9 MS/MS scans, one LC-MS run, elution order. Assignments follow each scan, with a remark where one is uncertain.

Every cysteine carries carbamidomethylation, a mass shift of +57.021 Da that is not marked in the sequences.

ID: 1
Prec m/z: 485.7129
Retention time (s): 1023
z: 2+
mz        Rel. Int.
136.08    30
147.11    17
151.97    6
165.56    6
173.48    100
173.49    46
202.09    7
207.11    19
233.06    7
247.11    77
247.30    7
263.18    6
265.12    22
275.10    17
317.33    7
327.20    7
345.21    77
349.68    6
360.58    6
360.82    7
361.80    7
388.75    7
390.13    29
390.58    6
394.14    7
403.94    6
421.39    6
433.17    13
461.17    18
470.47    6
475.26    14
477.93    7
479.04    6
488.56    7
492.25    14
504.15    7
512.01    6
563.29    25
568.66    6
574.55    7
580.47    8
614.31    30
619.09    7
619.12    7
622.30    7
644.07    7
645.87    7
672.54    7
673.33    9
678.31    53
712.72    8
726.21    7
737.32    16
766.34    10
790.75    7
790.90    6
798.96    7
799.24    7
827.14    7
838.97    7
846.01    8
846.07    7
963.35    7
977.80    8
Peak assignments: [(147.11, "y1 +K"), (345.21, "y3 +PT"), (492.25, "y4 +M(+15.99)"), (563.29, "y5 +A"), (678.31, "y6 +D"), (327.20, "y3-H2O"), (614.31, "y6-CH4SO"), (275.10, "b2-H2O"), (390.13, "b3-H2O"), (461.17, "b4-H2O"), (265.12, "a2"), (136.08, "imm(Y)")]
Candidate peptides:
1. EYDAM(+15.99)PTK (prob. 0.99)
PTMs: oxidation on M5
Theoretical neutral mass: 969.4113 Da
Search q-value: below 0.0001

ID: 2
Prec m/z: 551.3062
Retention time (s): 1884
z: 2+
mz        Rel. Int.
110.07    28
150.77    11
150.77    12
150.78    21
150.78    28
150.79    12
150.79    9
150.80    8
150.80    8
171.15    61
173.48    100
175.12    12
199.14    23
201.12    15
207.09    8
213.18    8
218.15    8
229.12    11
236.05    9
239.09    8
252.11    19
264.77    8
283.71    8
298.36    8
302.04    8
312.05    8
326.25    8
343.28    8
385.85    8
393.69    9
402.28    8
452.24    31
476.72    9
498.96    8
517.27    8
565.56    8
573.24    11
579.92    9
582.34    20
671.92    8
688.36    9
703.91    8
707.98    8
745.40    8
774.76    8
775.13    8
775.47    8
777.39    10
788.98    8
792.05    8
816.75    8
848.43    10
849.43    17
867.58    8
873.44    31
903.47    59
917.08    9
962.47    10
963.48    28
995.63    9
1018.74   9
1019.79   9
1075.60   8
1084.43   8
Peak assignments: [(218.15, "y2 +AK"), (582.34, "y5 +HNI"), (745.40, "y6 +Y"), (903.47, "y8 +TG"), (452.24, "y8²⁺"), (199.14, "b2 +VV"), (201.12, "y2-NH3"), (171.15, "a2"), (110.07, "imm(H)")]
Candidate peptides:
1. VVTGYHNIAK (prob. 0.90)
PTMs: none
Theoretical neutral mass: 1100.5978 Da
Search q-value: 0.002

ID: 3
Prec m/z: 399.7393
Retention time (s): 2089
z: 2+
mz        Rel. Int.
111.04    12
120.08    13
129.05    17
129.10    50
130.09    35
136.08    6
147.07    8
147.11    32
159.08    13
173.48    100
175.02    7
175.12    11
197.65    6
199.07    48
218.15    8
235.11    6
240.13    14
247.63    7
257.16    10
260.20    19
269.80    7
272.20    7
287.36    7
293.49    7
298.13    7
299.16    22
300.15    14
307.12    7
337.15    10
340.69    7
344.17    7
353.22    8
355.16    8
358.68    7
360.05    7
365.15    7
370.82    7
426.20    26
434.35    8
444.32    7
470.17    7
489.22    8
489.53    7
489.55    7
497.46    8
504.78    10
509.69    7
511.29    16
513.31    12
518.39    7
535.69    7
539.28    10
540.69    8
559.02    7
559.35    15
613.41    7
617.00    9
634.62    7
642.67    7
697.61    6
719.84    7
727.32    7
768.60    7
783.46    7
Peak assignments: [(147.11, "y1 +K"), (260.20, "y2 +I"), (444.32, "y4 +AI"), (559.35, "y5 +D"), (240.13, "b2 +(-17.03)-QK"), (355.16, "b3 +D"), (426.20, "b4 +A"), (539.28, "b5 +I"), (129.10, "y1-H2O"), (130.09, "y1-NH3"), (337.15, "b3-H2O"), (511.29, "a5"), (300.15, "DAI internal")]
Candidate peptides:
1. (-17.03)-QKDAIIK (prob. 0.99)
PTMs: cyclisation to pyroglutamate on the N-terminus
Theoretical neutral mass: 797.4647 Da
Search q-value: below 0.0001

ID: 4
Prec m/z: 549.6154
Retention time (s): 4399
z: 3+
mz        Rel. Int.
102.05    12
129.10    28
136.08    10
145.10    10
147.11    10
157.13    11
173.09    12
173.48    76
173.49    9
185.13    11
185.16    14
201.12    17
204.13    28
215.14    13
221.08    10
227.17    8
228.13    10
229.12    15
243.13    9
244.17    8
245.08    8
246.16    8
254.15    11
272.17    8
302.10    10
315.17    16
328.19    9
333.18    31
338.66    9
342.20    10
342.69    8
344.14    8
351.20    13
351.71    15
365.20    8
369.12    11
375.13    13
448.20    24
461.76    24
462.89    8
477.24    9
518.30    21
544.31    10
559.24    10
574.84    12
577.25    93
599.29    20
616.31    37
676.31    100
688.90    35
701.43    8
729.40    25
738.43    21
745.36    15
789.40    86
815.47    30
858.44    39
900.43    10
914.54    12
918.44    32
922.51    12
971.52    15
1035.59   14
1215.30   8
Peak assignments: [(147.11, "y1 +K"), (204.13, "y2 +G"), (333.18, "y3 +E"), (448.20, "y4 +D"), (577.25, "y5 +E"), (676.31, "y6 +V"), (338.66, "y6²⁺"), (789.40, "y7 +I"), (918.44, "y8 +E"), (616.31, "b5"), (729.40, "b6 +I"), (365.20, "b6²⁺"), (858.44, "b7 +E"), (971.52, "b8 +I"), (129.10, "y1-H2O"), (315.17, "y3-H2O"), (559.24, "y5-H2O"), (900.43, "y8-H2O"), (599.29, "b5-NH3"), (201.12, "VE-CO internal"), (215.14, "IE-CO internal"), (228.13, "NI internal"), (229.12, "VE internal"), (243.13, "IE internal"), (245.08, "ED internal"), (302.10, "DEG internal"), (342.20, "EIV internal"), (344.14, "VED internal"), (375.13, "EMN internal"), (102.05, "imm(E)")]
Candidate peptides:
1. LKEMNIEIVEDEGK (prob. 0.99)
PTMs: none
Theoretical neutral mass: 1645.8233 Da
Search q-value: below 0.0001

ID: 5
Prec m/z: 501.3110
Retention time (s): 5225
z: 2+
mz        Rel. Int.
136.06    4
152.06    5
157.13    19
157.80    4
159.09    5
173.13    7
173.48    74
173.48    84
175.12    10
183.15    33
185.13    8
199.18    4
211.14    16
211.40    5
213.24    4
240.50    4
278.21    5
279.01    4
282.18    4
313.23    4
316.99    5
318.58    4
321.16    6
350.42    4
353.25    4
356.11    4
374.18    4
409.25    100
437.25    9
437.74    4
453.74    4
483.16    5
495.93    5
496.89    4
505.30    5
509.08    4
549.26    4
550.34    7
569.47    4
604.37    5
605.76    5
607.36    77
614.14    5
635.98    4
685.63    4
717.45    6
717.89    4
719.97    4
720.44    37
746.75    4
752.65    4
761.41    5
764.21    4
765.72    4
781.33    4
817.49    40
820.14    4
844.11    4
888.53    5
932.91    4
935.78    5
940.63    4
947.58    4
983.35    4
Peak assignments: [(175.12, "y1 +R"), (437.25, "y3 +VY"), (550.34, "y4 +L"), (607.36, "y5 +G"), (720.44, "y6 +L"), (817.49, "y7 +P"), (409.25, "y7²⁺"), (888.53, "y8 +A"), (185.13, "b2 +IA"), (282.18, "b3 +P"), (321.16, "y2-NH3"), (157.13, "a2"), (183.15, "PL-CO internal"), (211.14, "PL internal")]
Candidate peptides:
1. IAPLGLVYR (prob. 0.99)
PTMs: none
Theoretical neutral mass: 1000.6070 Da
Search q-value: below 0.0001

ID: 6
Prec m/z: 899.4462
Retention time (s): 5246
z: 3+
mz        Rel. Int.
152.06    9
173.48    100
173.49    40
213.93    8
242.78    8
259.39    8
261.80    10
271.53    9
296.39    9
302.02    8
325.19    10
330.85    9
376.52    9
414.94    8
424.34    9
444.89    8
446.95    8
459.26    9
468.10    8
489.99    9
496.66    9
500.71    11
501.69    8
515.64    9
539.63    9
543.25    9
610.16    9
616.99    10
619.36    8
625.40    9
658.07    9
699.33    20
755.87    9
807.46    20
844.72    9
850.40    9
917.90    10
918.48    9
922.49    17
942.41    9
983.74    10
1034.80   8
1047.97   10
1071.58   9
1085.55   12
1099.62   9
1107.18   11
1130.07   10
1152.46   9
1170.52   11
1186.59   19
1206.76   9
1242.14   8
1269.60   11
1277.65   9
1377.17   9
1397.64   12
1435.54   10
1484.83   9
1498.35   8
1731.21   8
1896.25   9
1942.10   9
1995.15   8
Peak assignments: [(807.46, "y7"), (922.49, "y8 +D"), (1085.55, "y9 +Y"), (1186.59, "y10 +T"), (942.41, "b10"), (1170.52, "b12 +EV"), (1269.60, "b13 +V"), (1397.64, "b14 +Q"), (699.33, "b14²⁺"), (755.87, "b15²⁺ +I")]
Candidate peptides:
1. AVCSGTTGHAEVVQITYDPTVISYK (prob. 0.90)
PTMs: only the fixed ones
Theoretical neutral mass: 2695.3163 Da
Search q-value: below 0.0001

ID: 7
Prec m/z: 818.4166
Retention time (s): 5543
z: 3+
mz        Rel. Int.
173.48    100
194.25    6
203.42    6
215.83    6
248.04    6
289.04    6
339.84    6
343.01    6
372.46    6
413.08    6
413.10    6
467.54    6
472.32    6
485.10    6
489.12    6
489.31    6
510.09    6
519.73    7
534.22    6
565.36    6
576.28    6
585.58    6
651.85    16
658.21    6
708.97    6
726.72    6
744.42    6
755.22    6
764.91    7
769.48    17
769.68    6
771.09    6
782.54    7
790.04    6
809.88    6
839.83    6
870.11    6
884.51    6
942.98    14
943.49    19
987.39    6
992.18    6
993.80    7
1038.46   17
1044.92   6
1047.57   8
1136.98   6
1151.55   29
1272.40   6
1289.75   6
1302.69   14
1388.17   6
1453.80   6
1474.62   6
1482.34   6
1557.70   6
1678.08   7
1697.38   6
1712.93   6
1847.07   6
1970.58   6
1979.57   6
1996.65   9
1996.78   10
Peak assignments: [(769.48, "y7"), (884.51, "y8 +D"), (1047.57, "y9 +Y"), (1302.69, "y12 +PSA"), (651.85, "y12²⁺"), (1038.46, "b10"), (519.73, "b10²⁺"), (1151.55, "b11 +L"), (576.28, "b11²⁺"), (534.22, "PSAYD internal")]
Candidate peptides:
1. NPNGPREDTGLPSAYDPAIELVK (prob. 0.60)

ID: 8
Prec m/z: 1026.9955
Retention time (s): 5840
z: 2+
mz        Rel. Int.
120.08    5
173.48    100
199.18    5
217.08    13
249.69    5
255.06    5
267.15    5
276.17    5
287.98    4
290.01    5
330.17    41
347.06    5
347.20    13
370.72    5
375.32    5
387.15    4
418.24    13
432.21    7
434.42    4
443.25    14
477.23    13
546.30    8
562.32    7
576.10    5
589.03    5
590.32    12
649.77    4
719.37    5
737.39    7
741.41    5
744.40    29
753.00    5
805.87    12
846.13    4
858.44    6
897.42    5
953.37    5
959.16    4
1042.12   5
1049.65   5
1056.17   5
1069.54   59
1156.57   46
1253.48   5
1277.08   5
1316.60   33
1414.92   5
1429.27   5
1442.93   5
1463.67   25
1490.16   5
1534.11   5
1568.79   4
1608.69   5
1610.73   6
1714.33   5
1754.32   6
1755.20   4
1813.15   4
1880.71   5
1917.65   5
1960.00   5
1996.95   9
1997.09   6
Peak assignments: [(276.17, "y2 +TR"), (347.20, "y3 +A"), (418.24, "y4 +A"), (546.30, "y6 +GA"), (744.40, "y8 +PT"), (858.44, "y9 +N"), (1069.54, "y11 +PN"), (1156.57, "y12 +S"), (1316.60, "y13 +C"), (1463.67, "y14 +F"), (1610.73, "y15 +F"), (805.87, "y15²⁺"), (217.08, "b2 +TD"), (330.17, "b3 +I"), (443.25, "b4 +I"), (590.32, "b5 +F"), (737.39, "b6 +F"), (897.42, "b7 +C"), (719.37, "b6-H2O"), (562.32, "a5"), (120.08, "imm(F)")]
Candidate peptides:
1. TDIIFFCSPNNPTGAAATR (prob. 0.99)
PTMs: only the fixed ones
Theoretical neutral mass: 2051.9735 Da
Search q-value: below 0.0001

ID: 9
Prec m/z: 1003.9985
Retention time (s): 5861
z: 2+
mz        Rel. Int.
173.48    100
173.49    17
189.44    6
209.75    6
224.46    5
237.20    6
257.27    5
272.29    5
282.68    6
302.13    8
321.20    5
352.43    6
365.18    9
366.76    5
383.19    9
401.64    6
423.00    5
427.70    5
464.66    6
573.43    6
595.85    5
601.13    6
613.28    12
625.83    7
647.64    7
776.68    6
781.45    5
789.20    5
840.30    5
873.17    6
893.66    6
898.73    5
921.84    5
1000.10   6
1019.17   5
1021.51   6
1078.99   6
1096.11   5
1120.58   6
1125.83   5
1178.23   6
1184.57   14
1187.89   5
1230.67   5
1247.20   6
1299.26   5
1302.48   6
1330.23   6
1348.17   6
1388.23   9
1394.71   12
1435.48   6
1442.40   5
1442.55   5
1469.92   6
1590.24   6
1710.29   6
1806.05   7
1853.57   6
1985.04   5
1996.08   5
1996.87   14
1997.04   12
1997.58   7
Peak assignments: [(1021.51, "y9"), (1184.57, "y10 +Y"), (1394.71, "y12 +PI"), (383.19, "b4"), (613.28, "b6 +ET"), (1120.58, "y10-CH4SO"), (365.18, "b4-H2O")]
Candidate peptides:
1. (-17.03)-QVTAETPIYLANSM(+15.99)NSLR (prob. 0.60)

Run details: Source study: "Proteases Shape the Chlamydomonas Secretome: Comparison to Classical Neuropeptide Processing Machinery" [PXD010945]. The sample comes from Chlamydomonas reinhardtii. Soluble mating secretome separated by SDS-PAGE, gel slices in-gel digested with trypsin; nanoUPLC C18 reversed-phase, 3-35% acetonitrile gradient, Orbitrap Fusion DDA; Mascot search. Digestion protease: trypsin. The spectra come from Orbitrap Fusion, and fragmentation was by HCD.